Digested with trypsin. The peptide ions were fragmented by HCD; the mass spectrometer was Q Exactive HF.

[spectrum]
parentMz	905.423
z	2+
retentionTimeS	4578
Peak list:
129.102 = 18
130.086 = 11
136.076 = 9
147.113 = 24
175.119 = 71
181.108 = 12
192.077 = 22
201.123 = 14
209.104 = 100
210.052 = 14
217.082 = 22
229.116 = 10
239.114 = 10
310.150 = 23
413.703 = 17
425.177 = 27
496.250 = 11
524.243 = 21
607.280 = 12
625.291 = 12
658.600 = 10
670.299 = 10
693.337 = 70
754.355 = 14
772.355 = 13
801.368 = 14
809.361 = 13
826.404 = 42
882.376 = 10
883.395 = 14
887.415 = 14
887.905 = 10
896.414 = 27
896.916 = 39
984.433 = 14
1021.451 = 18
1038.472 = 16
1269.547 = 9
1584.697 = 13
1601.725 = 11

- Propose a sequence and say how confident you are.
  AHTDVTFPDMSNYRR
Certainty: firm, 99%

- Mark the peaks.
  136.076 Y immonium | 175.119 y1 | 181.108 a2 | 201.123 int. VT | 209.104 b2 | 217.082 int. TD | 239.114 int. HT | 310.150 b3 | 425.177 b4 | 496.250 a5 | 524.243 b5 | 607.280 b6-18 | 625.291 b6 | 693.337 y11^2+ | 754.355 b7-18 | 772.355 b7 | 801.368 y13^2+ | 809.361 y6-17 | 826.404 y6 | 896.414 precursor-18^2+ | 896.916 precursor-17^2+ | 984.433 b9 | 1021.451 y8-17 | 1038.472 y8 | 1269.547 y10-17 | 1584.697 y13-17 | 1601.725 y13

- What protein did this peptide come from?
  Cytochrome b-c1 complex subunit Rieske, mitochondrial (isp-1, O44512, Caenorhabditis elegans), residues 79 to 93.